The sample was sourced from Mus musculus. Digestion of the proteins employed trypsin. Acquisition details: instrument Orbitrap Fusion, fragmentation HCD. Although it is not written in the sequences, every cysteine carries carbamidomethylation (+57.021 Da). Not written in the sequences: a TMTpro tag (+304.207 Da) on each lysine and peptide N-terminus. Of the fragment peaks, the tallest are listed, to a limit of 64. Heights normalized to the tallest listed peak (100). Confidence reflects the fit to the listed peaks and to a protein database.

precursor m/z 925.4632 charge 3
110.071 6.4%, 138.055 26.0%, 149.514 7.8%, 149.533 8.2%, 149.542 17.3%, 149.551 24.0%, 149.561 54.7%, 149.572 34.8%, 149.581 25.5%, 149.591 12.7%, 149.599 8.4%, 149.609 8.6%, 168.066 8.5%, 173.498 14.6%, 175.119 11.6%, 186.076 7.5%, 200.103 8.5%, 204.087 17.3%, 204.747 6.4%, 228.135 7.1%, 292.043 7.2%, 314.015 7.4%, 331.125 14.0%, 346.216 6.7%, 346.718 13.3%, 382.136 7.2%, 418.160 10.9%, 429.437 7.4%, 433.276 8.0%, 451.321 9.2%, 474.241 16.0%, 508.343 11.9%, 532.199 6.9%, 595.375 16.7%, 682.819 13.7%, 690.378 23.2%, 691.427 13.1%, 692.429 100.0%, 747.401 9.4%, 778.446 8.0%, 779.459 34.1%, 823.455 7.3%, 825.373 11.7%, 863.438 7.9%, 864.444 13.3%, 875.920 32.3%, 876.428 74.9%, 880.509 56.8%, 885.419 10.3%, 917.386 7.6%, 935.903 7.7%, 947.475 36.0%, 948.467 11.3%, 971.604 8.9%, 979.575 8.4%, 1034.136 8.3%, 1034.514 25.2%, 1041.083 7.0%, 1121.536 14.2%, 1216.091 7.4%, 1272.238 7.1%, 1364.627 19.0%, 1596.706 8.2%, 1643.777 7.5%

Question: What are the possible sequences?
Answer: QQEGEASSQDMTAQVTSPSGK (almost certain)

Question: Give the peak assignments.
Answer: 200.103 = AQ internal, 228.135 = QV internal, 331.125 = SQD internal, 346.718 = y4 2+, 418.160 = SSQD internal, 433.276 = b1, 451.321 = y1, 508.343 = y2, 595.375 = y3, 690.378 = b3, 692.429 = y4, 747.401 = b4, 779.459 = y5, 880.509 = y6, 947.475 = b6, 979.575 = y7, 1034.514 = b7, 1121.536 = b8, 1364.627 = b10, 1596.706 = b12

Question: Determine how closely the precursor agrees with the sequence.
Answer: A theoretical m/z of 925.4635 puts the error at -0.3 ppm.

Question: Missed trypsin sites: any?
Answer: The peptide contains none.